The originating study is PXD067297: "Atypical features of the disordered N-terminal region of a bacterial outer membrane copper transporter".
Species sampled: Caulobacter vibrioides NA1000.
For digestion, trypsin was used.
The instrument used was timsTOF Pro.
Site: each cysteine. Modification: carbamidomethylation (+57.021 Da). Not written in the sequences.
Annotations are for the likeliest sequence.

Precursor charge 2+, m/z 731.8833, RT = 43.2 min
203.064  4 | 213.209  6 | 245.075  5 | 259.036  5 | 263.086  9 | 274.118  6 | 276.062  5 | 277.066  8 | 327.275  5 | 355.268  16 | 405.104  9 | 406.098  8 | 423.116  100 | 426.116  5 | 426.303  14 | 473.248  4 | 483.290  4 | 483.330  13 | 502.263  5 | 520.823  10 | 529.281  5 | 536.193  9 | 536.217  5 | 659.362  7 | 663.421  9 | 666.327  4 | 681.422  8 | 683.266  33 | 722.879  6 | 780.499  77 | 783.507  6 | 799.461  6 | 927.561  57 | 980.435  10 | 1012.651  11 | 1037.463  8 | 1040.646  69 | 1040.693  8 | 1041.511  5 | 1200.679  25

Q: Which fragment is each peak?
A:
423.116  y3
780.499  b8
1040.646  b10
927.561  b9
683.266  y5
1200.679  b11
355.268  b3
426.303  b4
483.330  b5
1012.651  a10
980.435  y8
520.823  b10 2+
663.421  b7-H2O
405.104  y3-H2O
536.193  y4
263.086  y2
1037.463  y9
681.422  b7
722.879  precursor-H2O 2+
274.118  int(IC)
276.062  int(CD)
327.275  a3
536.217  int(FICD)
245.075  y2-H2O

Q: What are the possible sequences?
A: KLIAGPTVFICDE, probability 99%

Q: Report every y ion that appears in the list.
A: y2, y3, y4, y5, y8 and y9.

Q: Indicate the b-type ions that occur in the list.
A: b3, b4, b5, b7, b8, b9, b10 and b11.

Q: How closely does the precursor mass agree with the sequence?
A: Error in ppm: -1.2 (calculated m/z 731.8842).

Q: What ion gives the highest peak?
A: For m/z 423.116, the assignment is y3: the last 3 residues (CDE), charge 1+.